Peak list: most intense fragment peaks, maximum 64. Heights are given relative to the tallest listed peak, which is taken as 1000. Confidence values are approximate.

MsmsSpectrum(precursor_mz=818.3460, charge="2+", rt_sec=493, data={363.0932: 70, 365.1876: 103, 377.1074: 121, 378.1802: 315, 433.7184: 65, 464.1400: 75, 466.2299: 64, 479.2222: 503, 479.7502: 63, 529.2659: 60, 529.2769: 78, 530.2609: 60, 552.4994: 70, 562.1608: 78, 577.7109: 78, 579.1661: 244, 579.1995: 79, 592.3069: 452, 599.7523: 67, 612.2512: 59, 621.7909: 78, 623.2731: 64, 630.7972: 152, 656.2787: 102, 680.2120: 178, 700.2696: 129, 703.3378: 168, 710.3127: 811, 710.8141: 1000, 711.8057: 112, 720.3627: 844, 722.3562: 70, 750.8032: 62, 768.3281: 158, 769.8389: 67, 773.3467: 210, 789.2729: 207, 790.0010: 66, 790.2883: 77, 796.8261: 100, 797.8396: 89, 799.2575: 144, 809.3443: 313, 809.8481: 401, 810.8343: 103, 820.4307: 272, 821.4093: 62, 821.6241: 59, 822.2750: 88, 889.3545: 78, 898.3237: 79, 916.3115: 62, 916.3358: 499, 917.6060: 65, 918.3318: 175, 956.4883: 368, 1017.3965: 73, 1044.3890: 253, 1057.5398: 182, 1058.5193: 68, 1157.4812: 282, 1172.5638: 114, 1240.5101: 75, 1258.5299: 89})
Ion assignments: 363.0932 (internal DC(cam)S); 365.1876 (internal HVQ); 377.1074 (b(3)+); 378.1802 (y(3)+); 464.1400 (b(4)+); 479.2222 (y(4)+); 529.2769 (y(9)++); 579.1661 (b(5)+); 592.3069 (y(5)+); 621.7909 (y(11)-NH3++); 680.2120 (b(6)+); 703.3378 (y(6)-NH3+); 710.3127 (y(12)++); 710.8141 (y(12)++ M+1); 720.3627 (y(6)+); 799.2575 (b(7)-H2O+); 809.3443 (prec-H2O++); 809.8481 (prec-NH3++); 898.3237 (b(8)-H2O+); 916.3358 (b(8)+); 956.4883 (y(8)+); 1044.3890 (b(9)+); 1057.5398 (y(9)+); 1157.4812 (b(10)+); 1172.5638 (y(10)+); 1240.5101 (b(11)-H2O+); 1258.5299 (b(11)+)
Potential peptides:
- TDC(cam)SDTHVQLTC(cam)AK (prob. 0.99)
Backbone bonds with an ion: 9 of 13 | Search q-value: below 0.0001 | Precursor neutral mass: 1634.677 Da

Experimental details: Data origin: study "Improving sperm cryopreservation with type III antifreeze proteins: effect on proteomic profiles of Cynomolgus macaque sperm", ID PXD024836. Sample details: organism: Macaca fascicularis; material: sperm. Protease used: trypsin. What were the spectra measured on? timsTOF Pro.